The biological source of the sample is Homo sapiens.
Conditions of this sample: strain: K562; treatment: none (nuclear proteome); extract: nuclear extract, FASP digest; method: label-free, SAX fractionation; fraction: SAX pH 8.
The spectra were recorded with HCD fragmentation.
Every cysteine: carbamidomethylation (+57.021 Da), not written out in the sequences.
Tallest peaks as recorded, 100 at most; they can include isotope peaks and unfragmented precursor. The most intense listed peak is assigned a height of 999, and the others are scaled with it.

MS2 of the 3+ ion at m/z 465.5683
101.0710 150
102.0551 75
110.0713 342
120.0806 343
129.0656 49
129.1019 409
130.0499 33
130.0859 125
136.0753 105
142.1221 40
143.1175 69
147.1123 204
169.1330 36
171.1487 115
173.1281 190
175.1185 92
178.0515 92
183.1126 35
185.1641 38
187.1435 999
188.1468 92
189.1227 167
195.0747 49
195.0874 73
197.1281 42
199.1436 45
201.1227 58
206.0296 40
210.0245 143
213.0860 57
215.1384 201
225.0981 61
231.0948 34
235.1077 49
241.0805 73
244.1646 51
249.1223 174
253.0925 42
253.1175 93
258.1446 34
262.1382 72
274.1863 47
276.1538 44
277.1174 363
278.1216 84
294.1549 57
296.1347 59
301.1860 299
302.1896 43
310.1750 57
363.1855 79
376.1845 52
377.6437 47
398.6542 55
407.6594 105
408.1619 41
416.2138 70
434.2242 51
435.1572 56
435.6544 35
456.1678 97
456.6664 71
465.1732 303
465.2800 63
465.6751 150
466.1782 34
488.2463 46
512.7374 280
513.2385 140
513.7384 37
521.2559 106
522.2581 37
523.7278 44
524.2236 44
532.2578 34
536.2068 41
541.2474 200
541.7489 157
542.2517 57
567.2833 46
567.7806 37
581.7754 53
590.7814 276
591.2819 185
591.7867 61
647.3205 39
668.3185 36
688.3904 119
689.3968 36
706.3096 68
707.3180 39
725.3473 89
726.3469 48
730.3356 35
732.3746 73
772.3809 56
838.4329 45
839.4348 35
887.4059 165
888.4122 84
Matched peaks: 101.0710 is immonium Q | 110.0713 is immonium H | 129.1019 is y1-18 | 130.0859 is y1-17 | 147.1123 is y1 | 187.1435 is a2 | 188.1468 is a2 iso1 | 197.1281 is b2-18 | 215.1384 is b2 | 244.1646 is y2 | 294.1549 is VGH internal | 301.1860 is y3 | 302.1896 is y3 iso1 | 416.2138 is y4 | 512.7374 is y9^2+ | 513.2385 is y9^2+ iso1 | 513.7384 is y9^2+ iso2 | 541.2474 is y10^2+ | 541.7489 is y10^2+ iso1 | 542.2517 is y10^2+ iso2 | 581.7754 is y11-18^2+ | 590.7814 is y11^2+ | 591.2819 is y11^2+ iso1 | 591.7867 is y11^2+ iso2 | 647.3205 is y12^2+ | 772.3809 is y7 | 887.4059 is y8 | 888.4122 is y8 iso1
Leading candidate: TLVGHDDQLDGPK (99%)
Modified residues: none
Molecular formula: C59H95N17O22
Theoretical neutral mass: 1393.6838 Da
Taxon: Homo sapiens
Precursor neutral mass: 1393.683 Da
Residues the ladder does not order: D7-L9